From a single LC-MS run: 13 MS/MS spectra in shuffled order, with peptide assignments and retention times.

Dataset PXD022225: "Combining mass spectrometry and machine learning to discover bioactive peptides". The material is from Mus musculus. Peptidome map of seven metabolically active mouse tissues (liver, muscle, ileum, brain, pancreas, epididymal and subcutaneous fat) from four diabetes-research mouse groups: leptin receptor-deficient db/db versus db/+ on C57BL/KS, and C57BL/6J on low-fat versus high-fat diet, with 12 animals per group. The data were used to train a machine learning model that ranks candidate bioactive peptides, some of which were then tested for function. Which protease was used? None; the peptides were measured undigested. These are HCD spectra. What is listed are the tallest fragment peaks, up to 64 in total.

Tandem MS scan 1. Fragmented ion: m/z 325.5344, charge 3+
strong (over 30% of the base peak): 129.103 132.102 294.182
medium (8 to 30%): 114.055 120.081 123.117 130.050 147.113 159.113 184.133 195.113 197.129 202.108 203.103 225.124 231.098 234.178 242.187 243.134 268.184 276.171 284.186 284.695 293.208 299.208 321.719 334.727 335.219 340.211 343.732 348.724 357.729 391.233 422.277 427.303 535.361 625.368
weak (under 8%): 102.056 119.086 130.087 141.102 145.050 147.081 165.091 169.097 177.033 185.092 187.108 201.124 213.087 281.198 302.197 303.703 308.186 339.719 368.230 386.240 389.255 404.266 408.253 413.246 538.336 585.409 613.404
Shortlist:
#1 KGIKSVTEL 99%
Annotated peaks:
m/z 102.06: immonium E
m/z 132.10: y1
m/z 141.10: b3-H2O++
m/z 169.10: b2-NH3
m/z 243.13: y2-H2O
m/z 281.20: b3-H2O
m/z 299.21: b3
m/z 348.72: b7-H2O++
m/z 357.73: b7++
m/z 413.25: b8-H2O++
m/z 427.30: b4
m/z 585.41: a6
m/z 613.40: b6
Eluted at 23.9 min

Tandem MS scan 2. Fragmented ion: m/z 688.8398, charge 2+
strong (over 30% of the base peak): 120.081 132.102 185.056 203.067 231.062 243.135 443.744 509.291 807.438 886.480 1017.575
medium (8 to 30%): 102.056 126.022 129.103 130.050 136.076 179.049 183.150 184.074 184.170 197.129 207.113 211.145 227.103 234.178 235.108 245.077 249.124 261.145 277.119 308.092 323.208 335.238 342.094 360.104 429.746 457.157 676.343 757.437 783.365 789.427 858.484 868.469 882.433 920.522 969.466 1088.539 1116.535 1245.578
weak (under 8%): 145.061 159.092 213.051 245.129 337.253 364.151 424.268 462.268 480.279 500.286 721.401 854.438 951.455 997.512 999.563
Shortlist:
#1 DDEPLGRVSFEL 99%
Annotated peaks:
m/z 102.06: immonium E
m/z 120.08: immonium F
m/z 132.10: y1
m/z 183.15: int PL-CO
m/z 203.07: a2
m/z 207.11: int SF-CO
m/z 211.15: int PL
m/z 213.05: b2-H2O
m/z 227.10: int EP
m/z 231.06: b2
m/z 235.11: int SF
m/z 243.14: y2-H2O
m/z 245.08: int DE
m/z 249.12: int FE-CO
m/z 261.15: y2
m/z 277.12: int FE
m/z 342.09: b3-H2O
m/z 360.10: b3
m/z 364.15: int SFE
m/z 424.27: int PLGR
m/z 457.16: b4
m/z 500.29: y9-H2O++
m/z 509.29: y9++
m/z 783.37: b7
m/z 789.43: y7-H2O
m/z 807.44: y7
m/z 854.44: a8
m/z 882.43: b8
m/z 920.52: y8
m/z 951.46: b9-H2O
m/z 969.47: b9
m/z 999.56: y9-H2O
m/z 1017.58: y9
m/z 1088.54: a10
m/z 1116.54: b10
m/z 1245.58: b11
Eluted at 96.4 min

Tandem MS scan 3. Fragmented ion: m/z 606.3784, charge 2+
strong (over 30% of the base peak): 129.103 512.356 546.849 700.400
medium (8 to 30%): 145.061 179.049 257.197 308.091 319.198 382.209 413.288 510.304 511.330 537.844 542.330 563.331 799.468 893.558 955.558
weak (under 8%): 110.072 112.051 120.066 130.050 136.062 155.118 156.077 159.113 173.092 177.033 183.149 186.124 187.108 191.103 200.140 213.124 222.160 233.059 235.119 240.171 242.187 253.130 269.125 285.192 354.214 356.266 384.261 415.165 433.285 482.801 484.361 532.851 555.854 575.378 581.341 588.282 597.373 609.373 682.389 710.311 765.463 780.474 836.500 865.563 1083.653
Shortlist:
#1 KKGVVPGGGLKAT 99%
Annotated peaks:
m/z 120.07: y1
m/z 173.09: y2-H2O
m/z 186.12: int KG
m/z 191.10: y2
m/z 200.14: int KA
m/z 240.17: b2-NH3
m/z 242.19: int LK
m/z 257.20: b2
m/z 269.13: int PGGG
m/z 285.19: int KGV
m/z 319.20: y3
m/z 382.21: int PGGGL
m/z 384.26: int KGVV
m/z 413.29: b4
m/z 484.36: a5
m/z 510.30: int PGGGLK
m/z 511.33: b11++
m/z 512.36: b5
m/z 537.84: b12-H2O++
m/z 542.33: y12++
m/z 546.85: b12++
m/z 597.37: p-H2O++
m/z 682.39: y8-H2O
m/z 700.40: y8
m/z 780.47: b9
m/z 799.47: y9
m/z 865.56: a10
m/z 893.56: b10
m/z 955.56: y11
m/z 1083.65: y12
Eluted at 12.0 min

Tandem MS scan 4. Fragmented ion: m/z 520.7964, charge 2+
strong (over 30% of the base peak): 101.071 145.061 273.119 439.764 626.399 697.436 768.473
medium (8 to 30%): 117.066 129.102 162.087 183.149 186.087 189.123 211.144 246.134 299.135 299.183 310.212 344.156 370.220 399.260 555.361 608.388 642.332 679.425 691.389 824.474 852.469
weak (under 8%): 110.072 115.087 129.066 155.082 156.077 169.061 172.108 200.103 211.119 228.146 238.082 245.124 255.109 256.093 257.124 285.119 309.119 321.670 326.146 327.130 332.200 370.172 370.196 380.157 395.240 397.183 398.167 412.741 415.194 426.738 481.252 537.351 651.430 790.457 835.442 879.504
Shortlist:
#1 SGQAAARPLVA 99%
Annotated peaks:
m/z 101.07: immonium Q
m/z 117.07: a2
m/z 145.06: b2
m/z 172.11: int QA-CO
m/z 183.15: int PL-CO
m/z 186.09: int GQ
m/z 189.12: y2
m/z 200.10: int QA
m/z 211.14: int PL
m/z 228.15: int AR
m/z 245.12: a3
m/z 255.11: b3-H2O
m/z 256.09: b3-NH3
m/z 257.12: int GQA
m/z 273.12: b3
m/z 299.18: int AAR
m/z 310.21: int PLV
m/z 321.67: b7++
m/z 326.15: b4-H2O
m/z 327.13: b4-NH3
m/z 344.16: b4
m/z 370.20: b8++
m/z 370.22: int AAAR
m/z 397.18: b5-H2O
m/z 398.17: b5-NH3
m/z 399.26: y4
m/z 415.19: b5
m/z 426.74: b9++
m/z 555.36: y5
m/z 626.40: y6
m/z 642.33: b7
m/z 697.44: y7
m/z 768.47: y8
m/z 824.47: a9
m/z 835.44: b9-NH3
m/z 852.47: b9
m/z 879.50: y9-NH3
Eluted at 16.2 min

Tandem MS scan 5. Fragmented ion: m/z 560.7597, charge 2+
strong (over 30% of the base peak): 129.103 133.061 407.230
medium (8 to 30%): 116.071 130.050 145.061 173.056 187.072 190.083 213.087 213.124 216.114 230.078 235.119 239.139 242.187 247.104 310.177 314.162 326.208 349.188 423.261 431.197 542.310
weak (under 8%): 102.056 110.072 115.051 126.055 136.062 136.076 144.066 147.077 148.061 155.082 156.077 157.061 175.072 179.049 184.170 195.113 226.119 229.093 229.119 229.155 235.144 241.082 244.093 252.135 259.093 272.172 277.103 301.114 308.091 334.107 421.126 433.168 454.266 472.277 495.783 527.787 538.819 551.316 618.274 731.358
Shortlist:
#1 [Acetyl]-TLKSSEGEGGN 99%
Annotated peaks:
m/z 102.06: immonium E
m/z 115.05: y1-H2O
m/z 116.07: a1
m/z 133.06: y1
m/z 144.07: b1
m/z 173.06: y2-NH3
m/z 190.08: y2
m/z 229.09: y3-H2O
m/z 229.16: a2
m/z 230.08: y3-NH3
m/z 239.14: b2-H2O
m/z 244.09: int GEG
m/z 247.10: y3
m/z 301.11: int GEGG
m/z 433.17: y5
m/z 454.27: b4-H2O
m/z 472.28: b4
Eluted at 12.0 min

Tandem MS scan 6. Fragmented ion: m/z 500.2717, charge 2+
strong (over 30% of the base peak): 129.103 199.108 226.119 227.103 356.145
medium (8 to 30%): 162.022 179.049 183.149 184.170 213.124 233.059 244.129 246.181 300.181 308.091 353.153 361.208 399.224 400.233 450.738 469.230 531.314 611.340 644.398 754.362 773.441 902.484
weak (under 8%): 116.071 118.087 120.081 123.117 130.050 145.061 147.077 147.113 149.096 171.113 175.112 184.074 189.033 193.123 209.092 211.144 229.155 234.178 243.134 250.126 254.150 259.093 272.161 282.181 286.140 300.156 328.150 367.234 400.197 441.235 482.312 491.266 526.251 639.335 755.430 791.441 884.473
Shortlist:
#1 PEELGLDKV 99%
Annotated peaks:
m/z 118.09: y1
m/z 171.11: int LG
m/z 199.11: a2
m/z 209.09: b2-H2O
m/z 227.10: b2
m/z 229.16: y2-NH3
m/z 243.13: int EL
m/z 244.13: int DK
m/z 246.18: y2
m/z 259.09: int EE
m/z 286.14: int GLD
m/z 300.16: int ELG
m/z 328.15: a3
m/z 356.15: b3
m/z 361.21: y3
m/z 399.22: int LGLD
m/z 441.24: a4
m/z 469.23: b4
m/z 491.27: p-H2O++
m/z 526.25: b5
m/z 531.31: y5
m/z 611.34: a6
m/z 639.34: b6
m/z 644.40: y6
m/z 754.36: b7
m/z 755.43: y7-H2O
m/z 773.44: y7
m/z 884.47: y8-H2O
m/z 902.48: y8
Eluted at 38.9 min

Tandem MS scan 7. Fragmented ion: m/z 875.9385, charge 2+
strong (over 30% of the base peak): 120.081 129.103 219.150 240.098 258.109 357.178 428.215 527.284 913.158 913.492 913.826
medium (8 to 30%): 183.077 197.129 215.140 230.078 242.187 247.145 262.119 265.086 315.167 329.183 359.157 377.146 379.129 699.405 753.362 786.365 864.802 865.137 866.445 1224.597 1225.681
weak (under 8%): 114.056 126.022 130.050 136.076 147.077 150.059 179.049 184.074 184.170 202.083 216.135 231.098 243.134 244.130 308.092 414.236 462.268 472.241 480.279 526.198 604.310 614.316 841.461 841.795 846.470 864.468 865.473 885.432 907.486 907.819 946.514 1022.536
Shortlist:
#1 [Acetyl]-ASGVAVSDGVIKVFNDM 99%
Annotated peaks:
m/z 114.06: b1
m/z 120.08: immonium F
m/z 150.06: y1
m/z 183.08: b2-H2O
m/z 202.08: int ND-CO
m/z 219.15: int VF-CO
m/z 230.08: int ND
m/z 240.10: b3-H2O
m/z 242.19: int IK
m/z 244.13: int SGV
m/z 247.15: int VF
m/z 258.11: b3
m/z 262.12: int FN
m/z 265.09: y2
m/z 315.17: int SGVA
m/z 329.18: a4
m/z 357.18: b4
m/z 359.16: int VSDG
m/z 377.15: int FND
m/z 379.13: y3
m/z 428.22: b5
m/z 526.20: y4
m/z 527.28: b6
m/z 614.32: b7
m/z 753.36: y6
m/z 786.37: b9
m/z 866.45: y7
m/z 885.43: b10
m/z 1022.54: y9
m/z 1224.60: y11
m/z 1225.68: b13
Eluted at 107.6 min

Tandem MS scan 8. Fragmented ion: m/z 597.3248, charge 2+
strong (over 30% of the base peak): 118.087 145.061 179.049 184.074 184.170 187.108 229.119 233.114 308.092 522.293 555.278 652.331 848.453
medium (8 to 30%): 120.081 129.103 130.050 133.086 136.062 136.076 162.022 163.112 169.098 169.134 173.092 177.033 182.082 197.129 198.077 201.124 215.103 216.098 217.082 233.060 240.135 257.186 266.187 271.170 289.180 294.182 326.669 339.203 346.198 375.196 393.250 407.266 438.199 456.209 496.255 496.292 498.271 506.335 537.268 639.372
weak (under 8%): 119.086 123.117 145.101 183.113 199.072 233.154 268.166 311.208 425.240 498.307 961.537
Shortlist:
#1 VPAASEPPVLDV 99%
Annotated peaks:
m/z 118.09: y1
m/z 169.13: a2
m/z 197.13: b2
m/z 215.10: y2-H2O
m/z 233.11: y2
m/z 240.14: int PAA
m/z 268.17: b3
m/z 294.18: int PPV
m/z 311.21: a4
m/z 339.20: b4
m/z 346.20: y3
m/z 407.27: int PPVL
m/z 425.24: int PVLD
m/z 456.21: int PAASE
m/z 522.29: int PPVLD
m/z 537.27: b6-H2O
m/z 555.28: b6
m/z 639.37: y6
m/z 652.33: b7
m/z 848.45: b9
m/z 961.54: b10
Eluted at 62.2 min

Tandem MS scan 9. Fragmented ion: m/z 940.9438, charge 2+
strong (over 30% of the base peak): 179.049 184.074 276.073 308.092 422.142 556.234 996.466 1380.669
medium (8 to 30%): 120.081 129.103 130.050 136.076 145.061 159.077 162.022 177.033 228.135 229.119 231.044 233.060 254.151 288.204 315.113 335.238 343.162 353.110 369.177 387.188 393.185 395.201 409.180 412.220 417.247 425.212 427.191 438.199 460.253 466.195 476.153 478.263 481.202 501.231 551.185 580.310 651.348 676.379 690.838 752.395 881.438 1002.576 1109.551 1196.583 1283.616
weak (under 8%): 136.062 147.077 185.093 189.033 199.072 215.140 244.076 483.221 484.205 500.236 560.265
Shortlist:
#1 GTLDNPSSLDETAYERL 90%
Annotated peaks:
m/z 136.08: immonium Y
m/z 159.08: b2
m/z 254.15: b3-H2O
m/z 288.20: y2
m/z 343.16: int LDN
m/z 369.18: b4-H2O
m/z 387.19: b4
m/z 417.25: y3
m/z 483.22: b5-H2O
m/z 484.21: b5-NH3
m/z 500.24: int PSSLD
m/z 501.23: b5
m/z 580.31: y4
m/z 651.35: y5
m/z 690.84: y12++
m/z 752.40: y6
m/z 881.44: y7
m/z 996.47: y8
m/z 1109.55: y9
m/z 1196.58: y10
m/z 1283.62: y11
m/z 1380.67: y12
Eluted at 80.3 min

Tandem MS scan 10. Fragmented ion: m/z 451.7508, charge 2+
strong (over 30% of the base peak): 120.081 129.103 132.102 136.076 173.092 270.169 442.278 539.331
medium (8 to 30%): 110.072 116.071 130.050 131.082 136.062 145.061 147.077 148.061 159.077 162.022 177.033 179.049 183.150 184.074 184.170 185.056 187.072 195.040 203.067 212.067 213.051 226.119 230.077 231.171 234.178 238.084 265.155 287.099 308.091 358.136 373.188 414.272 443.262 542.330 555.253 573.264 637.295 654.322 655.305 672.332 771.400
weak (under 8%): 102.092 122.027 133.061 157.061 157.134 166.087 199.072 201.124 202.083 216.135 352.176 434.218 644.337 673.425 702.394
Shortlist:
#1 DNGAKSVVL 99%
Annotated peaks:
m/z 132.10: y1
m/z 202.08: a2
m/z 212.07: b2-H2O
m/z 213.05: b2-NH3
m/z 230.08: b2
m/z 231.17: y2
m/z 287.10: b3
m/z 358.14: b4
m/z 414.27: int KSVV
m/z 555.25: b6-H2O
m/z 573.26: b6
m/z 644.34: a7
m/z 654.32: b7-H2O
m/z 655.31: b7-NH3
m/z 672.33: b7
m/z 673.43: y7
m/z 771.40: b8
Eluted at 22.7 min

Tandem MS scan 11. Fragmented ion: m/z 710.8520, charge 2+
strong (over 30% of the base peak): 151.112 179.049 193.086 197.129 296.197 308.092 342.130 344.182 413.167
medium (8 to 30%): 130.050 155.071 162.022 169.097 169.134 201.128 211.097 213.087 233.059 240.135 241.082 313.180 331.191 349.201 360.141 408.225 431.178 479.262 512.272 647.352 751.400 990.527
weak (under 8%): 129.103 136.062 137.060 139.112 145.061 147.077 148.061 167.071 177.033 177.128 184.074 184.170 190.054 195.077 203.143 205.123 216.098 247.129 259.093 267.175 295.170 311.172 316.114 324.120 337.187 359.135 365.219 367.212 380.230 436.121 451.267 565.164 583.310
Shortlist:
#1 [Acetyl]-SETAPAAPAAPAPVE 99%
Annotated peaks:
m/z 130.05: b1
m/z 148.06: y1
m/z 240.14: int APA
m/z 241.08: b2-H2O
m/z 247.13: y2
m/z 259.09: b2
m/z 311.17: int APAA
m/z 337.19: int PAAP
m/z 342.13: b3-H2O
m/z 344.18: y3
m/z 360.14: b3
m/z 365.22: int PAPV
m/z 408.23: int PAAPA
m/z 413.17: b4-H2O
m/z 431.18: b4
m/z 479.26: int PAAPAA
m/z 512.27: y5
m/z 583.31: y6
m/z 751.40: y8
m/z 990.53: y11
Eluted at 44.6 min

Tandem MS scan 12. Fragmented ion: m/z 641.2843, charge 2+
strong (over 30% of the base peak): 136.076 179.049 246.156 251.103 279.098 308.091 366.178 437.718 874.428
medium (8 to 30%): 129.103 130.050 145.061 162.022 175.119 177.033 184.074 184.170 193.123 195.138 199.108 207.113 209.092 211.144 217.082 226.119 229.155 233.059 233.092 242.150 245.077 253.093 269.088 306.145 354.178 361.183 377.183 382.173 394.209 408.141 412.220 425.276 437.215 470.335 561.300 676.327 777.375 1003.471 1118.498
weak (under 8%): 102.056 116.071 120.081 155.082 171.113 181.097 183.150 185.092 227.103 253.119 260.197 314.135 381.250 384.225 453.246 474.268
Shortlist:
#1 YDEPTDSLDAR 99%
Annotated peaks:
m/z 102.06: immonium E
m/z 136.08: immonium Y
m/z 171.11: int PT-CO
m/z 175.12: y1
m/z 181.10: int PT-H2O
m/z 199.11: int PT
m/z 209.09: int EP-H2O
m/z 217.08: int TD
m/z 227.10: int EP
m/z 245.08: int DE
m/z 246.16: y2
m/z 251.10: a2
m/z 279.10: b2
m/z 314.14: int PTD
m/z 361.18: y3
m/z 408.14: b3
m/z 437.72: y8++
m/z 474.27: y4
m/z 561.30: y5
m/z 676.33: y6
m/z 777.38: y7
m/z 874.43: y8
m/z 1003.47: y9
m/z 1118.50: y10
Eluted at 32.8 min

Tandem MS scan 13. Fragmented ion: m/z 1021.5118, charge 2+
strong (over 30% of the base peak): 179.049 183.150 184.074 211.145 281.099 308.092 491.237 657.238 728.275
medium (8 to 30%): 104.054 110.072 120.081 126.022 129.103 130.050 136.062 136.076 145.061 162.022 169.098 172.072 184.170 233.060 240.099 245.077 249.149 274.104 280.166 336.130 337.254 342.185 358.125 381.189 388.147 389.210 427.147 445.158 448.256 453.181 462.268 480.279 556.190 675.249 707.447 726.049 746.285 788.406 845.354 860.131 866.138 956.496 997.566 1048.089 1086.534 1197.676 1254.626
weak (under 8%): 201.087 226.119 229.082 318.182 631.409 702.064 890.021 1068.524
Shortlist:
#1 [Acetyl]-ADESETAVKLPAPSLPLMM 99%
Annotated peaks:
m/z 104.05: immonium M
m/z 201.09: a2
m/z 229.08: b2
m/z 281.10: y2
m/z 342.19: int PLM
m/z 358.13: b3
m/z 427.15: b4-H2O
m/z 445.16: b4
m/z 491.24: y4
m/z 556.19: b5-H2O
m/z 657.24: b6-H2O
m/z 675.25: b6
m/z 728.28: b7-H2O
m/z 746.29: b7
m/z 788.41: y7
m/z 845.35: b8
m/z 956.50: y9
m/z 1068.52: b10-H2O
m/z 1086.53: b10
m/z 1197.68: y11
m/z 1254.63: b12
Eluted at 109.4 min